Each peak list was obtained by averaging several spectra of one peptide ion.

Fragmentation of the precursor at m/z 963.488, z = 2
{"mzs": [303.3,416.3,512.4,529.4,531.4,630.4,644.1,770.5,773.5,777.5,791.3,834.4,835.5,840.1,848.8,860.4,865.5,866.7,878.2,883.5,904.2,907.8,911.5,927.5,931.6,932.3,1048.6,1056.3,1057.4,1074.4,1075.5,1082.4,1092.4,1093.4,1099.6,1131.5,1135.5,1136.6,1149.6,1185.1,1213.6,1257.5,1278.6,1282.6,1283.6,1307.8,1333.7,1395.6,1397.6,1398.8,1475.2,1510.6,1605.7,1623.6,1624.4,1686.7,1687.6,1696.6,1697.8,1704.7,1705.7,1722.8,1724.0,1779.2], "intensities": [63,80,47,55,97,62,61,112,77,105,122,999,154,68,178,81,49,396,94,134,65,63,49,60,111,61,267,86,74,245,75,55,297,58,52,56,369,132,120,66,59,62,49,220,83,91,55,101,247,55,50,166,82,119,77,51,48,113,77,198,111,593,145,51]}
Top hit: TQWLDFSTLGM[+15.9949]VDLVGK
Match confidence: confident, 99%
Alternative assignments: nothing close
Calculated mass: 1924.9605 Da; Intensity explained: 70%; Cleavages seen: 12 of 16; Protein match: Hypoxanthine-guanine phosphoribosyltransferase (hpt1, O13917); Location: 88-104; Species: Schizosaccharomyces pombe
Annotation: y(3) at 303.3; y(4) at 416.3; y(5) at 531.4; y(6) at 630.4; y(7) at 777.5; y(8) at 834.4; y(10) at 1048.6; y(11) at 1135.5; y(12) at 1282.6; y(13) at 1397.6; y(15)^2 at 848.8; b(4) at 529.4; b(5) at 644.1; b(6) at 791.3; b(7) at 878.2; b(9) at 1092.4; b(10) at 1149.6; b(12) at 1395.6; b(13) at 1510.6; b(14) at 1623.6; b(15) at 1722.8; b(7)-18 at 860.4; b(9)-18 at 1074.4; b(10)-18 at 1131.5; b(11)-18 at 1278.6; b(14)-18 at 1605.7; b(15)-18 at 1704.7; y(8) M+1 at 835.5; b(9) M+1 at 1093.4; y(11) M+1 at 1136.6; y(12) M+1 at 1283.6; b(14) M+1 at 1624.4; b(15) M+1 at 1724.0

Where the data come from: The sample under study is from Schizosaccharomyces pombe. The data were collected using CID fragmentation. Fragment tolerance: 0.5 m/z.